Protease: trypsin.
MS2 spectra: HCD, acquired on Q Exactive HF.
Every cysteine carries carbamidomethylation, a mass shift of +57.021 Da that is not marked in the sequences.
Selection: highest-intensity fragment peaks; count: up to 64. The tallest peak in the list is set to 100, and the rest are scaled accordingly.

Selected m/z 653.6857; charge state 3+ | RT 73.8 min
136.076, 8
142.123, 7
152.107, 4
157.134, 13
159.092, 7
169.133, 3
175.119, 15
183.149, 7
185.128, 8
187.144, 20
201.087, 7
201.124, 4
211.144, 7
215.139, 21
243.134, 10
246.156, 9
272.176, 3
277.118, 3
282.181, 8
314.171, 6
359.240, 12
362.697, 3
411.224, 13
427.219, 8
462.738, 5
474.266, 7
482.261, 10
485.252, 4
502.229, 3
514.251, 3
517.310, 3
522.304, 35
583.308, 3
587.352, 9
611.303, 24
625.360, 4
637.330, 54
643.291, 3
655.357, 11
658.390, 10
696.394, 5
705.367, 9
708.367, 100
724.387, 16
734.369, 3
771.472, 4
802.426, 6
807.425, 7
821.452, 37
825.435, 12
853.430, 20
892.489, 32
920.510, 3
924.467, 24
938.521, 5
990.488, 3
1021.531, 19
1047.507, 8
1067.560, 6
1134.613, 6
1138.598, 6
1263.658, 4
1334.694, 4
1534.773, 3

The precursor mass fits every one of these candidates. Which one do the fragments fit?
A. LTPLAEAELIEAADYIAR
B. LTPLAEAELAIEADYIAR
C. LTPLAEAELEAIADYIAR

Option C. b and y ions with a match: 16 for A, 16 for B and 20 for C.

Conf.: secure, 99%
What each peak is: 708.37 = y6, 637.33 = y5, 821.45 = y7, 522.30 = y4, 892.49 = y8, 611.30 = internal-PLAEAE, 215.14 = b2, 187.14 = a2, 1021.53 = y9, 175.12 = y1, 411.22 = internal-PLAE, 157.13 = internal-LA-CO, 359.24 = y3, 825.44 = b8, 482.26 = internal-PLAEA, 243.13 = internal-EL, 246.16 = y2, 185.13 = internal-LA, 282.18 = internal-PLA, 136.08 = Y immonium, 183.15 = internal-PL-CO, 807.43 = b8-H2O, 211.14 = internal-PL, 201.09 = internal-AE, 1134.61 = y10, 1138.60 = b11, 1067.56 = b10, 314.17 = internal-LAE, 938.52 = b9, 696.39 = b7, 625.36 = b6, 1334.69 = y12, 1263.66 = y11, 920.51 = b9-H2O, 1534.77 = y14